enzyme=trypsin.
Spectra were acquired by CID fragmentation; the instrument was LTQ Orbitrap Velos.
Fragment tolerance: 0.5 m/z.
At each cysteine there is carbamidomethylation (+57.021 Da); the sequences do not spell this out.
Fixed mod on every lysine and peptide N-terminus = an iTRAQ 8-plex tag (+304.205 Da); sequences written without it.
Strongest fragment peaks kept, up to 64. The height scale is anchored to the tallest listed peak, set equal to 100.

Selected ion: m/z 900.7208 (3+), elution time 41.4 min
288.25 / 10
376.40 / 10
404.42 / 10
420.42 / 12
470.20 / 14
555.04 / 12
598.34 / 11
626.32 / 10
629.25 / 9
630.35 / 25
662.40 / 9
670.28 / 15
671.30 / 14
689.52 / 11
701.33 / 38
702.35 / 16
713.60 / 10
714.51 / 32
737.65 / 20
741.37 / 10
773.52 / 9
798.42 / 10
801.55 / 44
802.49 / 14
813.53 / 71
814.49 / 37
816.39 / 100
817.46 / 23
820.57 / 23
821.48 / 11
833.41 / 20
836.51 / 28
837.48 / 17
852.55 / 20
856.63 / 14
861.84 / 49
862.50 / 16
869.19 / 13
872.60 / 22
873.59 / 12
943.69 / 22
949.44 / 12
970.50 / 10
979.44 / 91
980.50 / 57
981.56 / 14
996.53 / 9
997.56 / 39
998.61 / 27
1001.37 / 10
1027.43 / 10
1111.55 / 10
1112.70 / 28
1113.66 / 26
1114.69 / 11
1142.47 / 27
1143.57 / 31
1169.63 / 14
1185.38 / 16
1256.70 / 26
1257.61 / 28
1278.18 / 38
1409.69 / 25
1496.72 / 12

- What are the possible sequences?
  DM(ox)FVALDGSSTNYYDACHGEGA, 99%

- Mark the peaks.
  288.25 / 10 [n/a]
376.40 / 10 [n/a]
404.42 / 10 [n/a]
420.42 / 12 [b1+]
470.20 / 14 [y5+]
555.04 / 12 [n/a]
598.34 / 11 [n/a]
626.32 / 10 [n/a]
629.25 / 9 [n/a]
630.35 / 25 [y6+]
662.40 / 9 [n/a]
670.28 / 15 [n/a]
671.30 / 14 [n/a]
689.52 / 11 [n/a]
701.33 / 38 [y7+]
702.35 / 16 [y7+ iso1]
713.60 / 10 [n/a]
714.51 / 32 [b3+]
737.65 / 20 [n/a]
741.37 / 10 [n/a]
773.52 / 9 [n/a]
798.42 / 10 [n/a]
801.55 / 44 [n/a]
802.49 / 14 [n/a]
813.53 / 71 [b4+]
814.49 / 37 [b4+ iso1]
816.39 / 100 [y8+]
817.46 / 23 [y8+ iso1]
820.57 / 23 [n/a]
821.48 / 11 [n/a]
833.41 / 20 [n/a]
836.51 / 28 [n/a]
837.48 / 17 [n/a]
852.55 / 20 [y16++ or b13-H2O++]
856.63 / 14 [n/a]
861.84 / 49 [b13++]
862.50 / 16 [n/a]
869.19 / 13 [n/a]
872.60 / 22 [n/a]
873.59 / 12 [n/a]
943.69 / 22 [n/a]
949.44 / 12 [n/a]
970.50 / 10 [n/a]
979.44 / 91 [y9+]
980.50 / 57 [y9+ iso1]
981.56 / 14 [n/a]
996.53 / 9 [n/a]
997.56 / 39 [b6+]
998.61 / 27 [b6+ iso1]
1001.37 / 10 [n/a]
1027.43 / 10 [n/a]
1111.55 / 10 [n/a]
1112.70 / 28 [b7+]
1113.66 / 26 [n/a]
1114.69 / 11 [n/a]
1142.47 / 27 [y10+]
1143.57 / 31 [n/a]
1169.63 / 14 [b8+]
1185.38 / 16 [n/a]
1256.70 / 26 [b9+]
1257.61 / 28 [n/a]
1278.18 / 38 [n/a]
1409.69 / 25 [n/a]
1496.72 / 12 [n/a]

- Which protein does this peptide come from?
  2-phosphoxylose phosphatase 1 (Pxylp1, Q66H78, Rattus norvegicus), residues 459 to 480.

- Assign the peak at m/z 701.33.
  m/z 701.33 is assigned as y7+, that is, the last 7 residues (ACHGEGA), charge 1+.

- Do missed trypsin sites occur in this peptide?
  No missed sites.